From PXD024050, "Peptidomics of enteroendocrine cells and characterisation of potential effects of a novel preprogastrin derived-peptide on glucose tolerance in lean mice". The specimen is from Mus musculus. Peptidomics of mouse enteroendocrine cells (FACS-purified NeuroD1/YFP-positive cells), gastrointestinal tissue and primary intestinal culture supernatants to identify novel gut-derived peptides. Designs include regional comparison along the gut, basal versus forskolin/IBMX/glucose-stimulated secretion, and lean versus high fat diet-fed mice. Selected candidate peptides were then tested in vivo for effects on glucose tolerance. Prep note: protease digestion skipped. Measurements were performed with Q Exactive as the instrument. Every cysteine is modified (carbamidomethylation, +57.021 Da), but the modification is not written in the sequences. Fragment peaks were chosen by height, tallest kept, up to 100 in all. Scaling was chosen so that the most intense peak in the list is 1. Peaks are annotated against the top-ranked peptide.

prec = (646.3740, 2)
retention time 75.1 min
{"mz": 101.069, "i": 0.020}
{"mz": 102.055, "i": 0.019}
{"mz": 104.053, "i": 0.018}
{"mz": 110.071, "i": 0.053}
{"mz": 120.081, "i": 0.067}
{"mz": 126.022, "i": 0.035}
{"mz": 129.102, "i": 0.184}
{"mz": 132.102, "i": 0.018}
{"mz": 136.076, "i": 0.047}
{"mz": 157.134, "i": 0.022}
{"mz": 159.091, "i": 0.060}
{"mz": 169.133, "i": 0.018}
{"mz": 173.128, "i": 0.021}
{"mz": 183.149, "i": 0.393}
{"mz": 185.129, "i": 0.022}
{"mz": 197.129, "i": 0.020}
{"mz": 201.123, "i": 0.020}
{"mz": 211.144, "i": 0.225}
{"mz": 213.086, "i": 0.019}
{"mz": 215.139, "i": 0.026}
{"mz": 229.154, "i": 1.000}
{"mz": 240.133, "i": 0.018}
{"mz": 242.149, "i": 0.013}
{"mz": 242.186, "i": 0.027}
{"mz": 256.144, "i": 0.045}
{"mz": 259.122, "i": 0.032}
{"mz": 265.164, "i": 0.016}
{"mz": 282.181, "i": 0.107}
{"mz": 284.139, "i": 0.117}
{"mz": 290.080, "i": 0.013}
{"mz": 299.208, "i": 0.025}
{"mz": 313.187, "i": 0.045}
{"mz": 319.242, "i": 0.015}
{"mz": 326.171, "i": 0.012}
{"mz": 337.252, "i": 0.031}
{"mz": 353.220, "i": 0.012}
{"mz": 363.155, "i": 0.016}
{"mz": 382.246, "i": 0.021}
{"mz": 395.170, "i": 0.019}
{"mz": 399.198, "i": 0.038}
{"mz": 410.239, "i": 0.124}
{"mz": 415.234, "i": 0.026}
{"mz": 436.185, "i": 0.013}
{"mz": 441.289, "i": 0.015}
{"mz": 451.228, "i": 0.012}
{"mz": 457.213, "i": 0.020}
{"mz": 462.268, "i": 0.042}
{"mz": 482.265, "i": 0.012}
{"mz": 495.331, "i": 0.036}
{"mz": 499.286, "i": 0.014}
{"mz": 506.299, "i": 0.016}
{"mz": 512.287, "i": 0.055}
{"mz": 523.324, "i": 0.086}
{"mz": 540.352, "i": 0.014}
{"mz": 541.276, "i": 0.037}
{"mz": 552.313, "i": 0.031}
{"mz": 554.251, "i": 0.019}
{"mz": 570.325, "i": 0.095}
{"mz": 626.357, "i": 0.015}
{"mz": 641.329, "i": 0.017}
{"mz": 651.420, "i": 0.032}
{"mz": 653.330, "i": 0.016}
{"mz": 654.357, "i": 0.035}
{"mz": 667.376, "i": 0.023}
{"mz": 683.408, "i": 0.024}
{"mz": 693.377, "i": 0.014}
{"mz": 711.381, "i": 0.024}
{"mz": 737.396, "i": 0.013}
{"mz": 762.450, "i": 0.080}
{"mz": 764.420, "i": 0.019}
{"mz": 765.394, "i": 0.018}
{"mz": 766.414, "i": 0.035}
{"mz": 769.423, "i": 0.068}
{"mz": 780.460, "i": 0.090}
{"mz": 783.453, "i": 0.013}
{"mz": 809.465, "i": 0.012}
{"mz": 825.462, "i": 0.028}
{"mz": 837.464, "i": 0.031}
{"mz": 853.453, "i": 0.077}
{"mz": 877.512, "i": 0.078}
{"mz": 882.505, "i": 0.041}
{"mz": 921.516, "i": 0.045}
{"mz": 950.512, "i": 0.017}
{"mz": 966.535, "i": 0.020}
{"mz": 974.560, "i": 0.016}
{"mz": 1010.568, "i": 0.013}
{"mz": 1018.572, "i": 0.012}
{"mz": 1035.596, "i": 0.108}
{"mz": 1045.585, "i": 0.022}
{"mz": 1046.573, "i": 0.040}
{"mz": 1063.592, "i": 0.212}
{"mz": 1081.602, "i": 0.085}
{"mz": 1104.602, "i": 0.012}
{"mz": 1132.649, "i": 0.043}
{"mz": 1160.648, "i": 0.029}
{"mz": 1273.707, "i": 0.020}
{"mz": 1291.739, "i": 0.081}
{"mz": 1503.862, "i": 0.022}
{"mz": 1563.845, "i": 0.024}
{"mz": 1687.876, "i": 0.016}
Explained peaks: 132.102 (y1+), 229.154 (y2+), 415.234 (y3+), 512.287 (y4+), 641.329 (y5+), 769.423 (y6+), 882.505 (y7+), 1010.568 (y8+), 1081.602 (y9+), 211.144 (b2+), 282.181 (b3+), 410.239 (b4+), 523.324 (b5+), 651.420 (b6+), 780.460 (b7+), 877.512 (b8+), 1063.592 (b9+), 1160.648 (b10+), 506.299 (b5-NH3+), 762.450 (b7-H2O+), 1045.585 (b9-H2O+), 1046.573 (b9-NH3+), 183.149 (a2+), 382.246 (a4+), 495.331 (a5+), 1035.596 (a9+), 1132.649 (a10+), 1291.739 (precursor+), 157.134 (int LA-CO), 185.129 (int LA), 242.149 (int QL), 242.186 (int LK), 256.144 (int PW-CO), 284.139 (int PW), 313.187 (int LAQ), 499.286 (int QLKE), 541.276 (int KEPW), 101.069 (imm. Q), 102.055 (imm. E), 159.091 (imm. W)
Peptide: PLAQLKEPWPL [99%]
Mods: none; Matched intensity: 69%; Protein: Ribosomal protein S6 kinase alpha-1 (Rps6ka1, P18653); Location: 2-12; Organism: Mus musculus; Order taken from the database: P1-L2